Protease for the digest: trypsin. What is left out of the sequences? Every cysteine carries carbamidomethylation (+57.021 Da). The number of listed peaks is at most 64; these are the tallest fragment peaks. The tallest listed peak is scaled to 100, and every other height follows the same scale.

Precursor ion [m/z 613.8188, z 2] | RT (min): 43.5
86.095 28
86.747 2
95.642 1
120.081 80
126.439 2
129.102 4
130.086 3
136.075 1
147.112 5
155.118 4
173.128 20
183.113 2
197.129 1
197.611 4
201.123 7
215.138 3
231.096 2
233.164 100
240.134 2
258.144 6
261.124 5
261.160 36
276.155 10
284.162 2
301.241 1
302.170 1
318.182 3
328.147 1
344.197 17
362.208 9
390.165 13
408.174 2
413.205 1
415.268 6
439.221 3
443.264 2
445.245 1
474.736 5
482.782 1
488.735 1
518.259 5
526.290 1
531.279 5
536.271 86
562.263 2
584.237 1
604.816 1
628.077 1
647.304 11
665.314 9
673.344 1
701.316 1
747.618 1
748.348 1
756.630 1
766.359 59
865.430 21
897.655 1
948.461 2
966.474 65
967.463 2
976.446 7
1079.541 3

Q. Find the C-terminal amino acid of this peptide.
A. Residue: lysine (K).

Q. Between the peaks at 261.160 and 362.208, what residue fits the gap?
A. The gap comes to 101.048. The residue that fits is threonine (T), residue mass 101.048.

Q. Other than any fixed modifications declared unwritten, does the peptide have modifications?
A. The answer is no.

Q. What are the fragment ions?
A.
86.10 → immonium L/I
120.08 → immonium F
129.10 → y(1)-H2O
130.09 → y(1)-NH3
136.08 → immonium Y
147.11 → y(1)
173.13 → TV-CO internal
183.11 → TV-H2O internal
197.13 → LT-H2O internal
201.12 → TV internal
215.14 → LT internal
231.10 → TE internal
233.16 → a(2)
258.14 → y(2)-H2O
261.12 → PY internal
261.16 → b(2)
276.16 → y(2)
284.16 → TVT-H2O internal
302.17 → TVT internal
328.15 → TEP internal
344.20 → b(3)-H2O
362.21 → b(3)
390.17 → EPY internal
439.22 → y(3)
443.26 → b(4)-H2O
474.74 → y(8)-H2O++
518.26 → y(4)-H2O
531.28 → y(9)-H2O++
536.27 → y(4)
604.82 → prec-H2O++
647.30 → y(5)-H2O
665.31 → y(5)
673.34 → b(6)-H2O
748.35 → y(6)-H2O
766.36 → y(6)
865.43 → y(7)
948.46 → y(8)-H2O
966.47 → y(8)
1079.54 → y(9)

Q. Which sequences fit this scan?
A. FLTVTEPYEK (near certain)

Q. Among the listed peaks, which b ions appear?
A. b2 and b3.

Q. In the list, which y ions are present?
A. y1, y2, y3, y4, y5, y6, y7, y8 and y9.

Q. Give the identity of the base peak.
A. m/z 233.164, ion a(2), the first 2 residues (FL), charge 1+, minus CO.

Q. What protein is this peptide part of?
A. Amine oxidase domain-containing protein (SMACR_05649, A0A8S8ZDI6), residues 154 to 163.